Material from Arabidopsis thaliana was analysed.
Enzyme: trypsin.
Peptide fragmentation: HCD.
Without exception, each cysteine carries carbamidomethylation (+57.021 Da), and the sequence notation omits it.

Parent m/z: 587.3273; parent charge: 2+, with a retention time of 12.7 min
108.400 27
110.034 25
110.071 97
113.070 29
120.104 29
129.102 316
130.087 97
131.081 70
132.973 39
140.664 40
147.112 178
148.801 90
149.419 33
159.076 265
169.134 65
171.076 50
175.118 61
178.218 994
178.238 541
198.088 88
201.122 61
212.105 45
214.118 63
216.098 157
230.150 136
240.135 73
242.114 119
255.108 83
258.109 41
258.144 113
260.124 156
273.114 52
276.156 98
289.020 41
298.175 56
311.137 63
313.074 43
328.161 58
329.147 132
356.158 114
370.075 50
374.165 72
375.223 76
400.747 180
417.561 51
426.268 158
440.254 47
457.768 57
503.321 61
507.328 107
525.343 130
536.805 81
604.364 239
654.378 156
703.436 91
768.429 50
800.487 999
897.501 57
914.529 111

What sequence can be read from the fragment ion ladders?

The precursor appears at m/z 587.3273 with charge 2+; its neutral mass is 1172.640 Da.

The y ladder begins at 19.018 (water plus a proton) and is read from the C-terminus:
y1 147.112: +128.094 = K
y2 276.156: +129.044 = E
y3 375.223: +99.067 = V
y4 503.321: +128.098 = K
y5 604.364: +101.043 = T
y6 703.436: +99.072 = V
y7 800.487: +97.051 = P
y8 914.529: +114.042 = N
End of the y ladder to MH+: 259.12 = a gap (could be C(+57.02) + V, or K + M, or M + Q, in either order)

From the N-terminus, the b series, with one proton (1.007) as its origin:
b2 159.076: +158.069 = a gap (could be A + S, or G + T, in either order)
b3 260.124: +101.048 = T
b4 374.165: +114.041 = N

These steps get as far as <gap 158.069>TNPVTKVEK, leaving the gaps open.

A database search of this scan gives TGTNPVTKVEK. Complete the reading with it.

158.069: TG, 158.069 by calculation
Whole peptide: calculated 1172.640 Da, measured 1172.640.

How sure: very strong
Matched peaks: y(1)-H2O (129.102), y(1)-NH3 (130.087), a(2) (131.081), y(1) (147.112), b(2) (159.076), int(TN-H2O) (198.088), int(VT) (201.122), int(NP) (212.105), int(TN) (216.098), int(TK) (230.150), b(3)-H2O (242.114), y(2)-H2O (258.144), b(3) (260.124), y(2) (276.156), int(PVT) (298.175), b(4)-H2O (356.158), b(4) (374.165), y(3) (375.223), y(7)++ (400.747), int(PVTK) (426.268), y(8)++ (457.768), y(4) (503.321), int(PVTKV) (525.343), y(10)++ (536.805), y(5) (604.364), int(PVTKVE) (654.378), y(6) (703.436), y(7) (800.487), y(8)-NH3 (897.501), y(8) (914.529)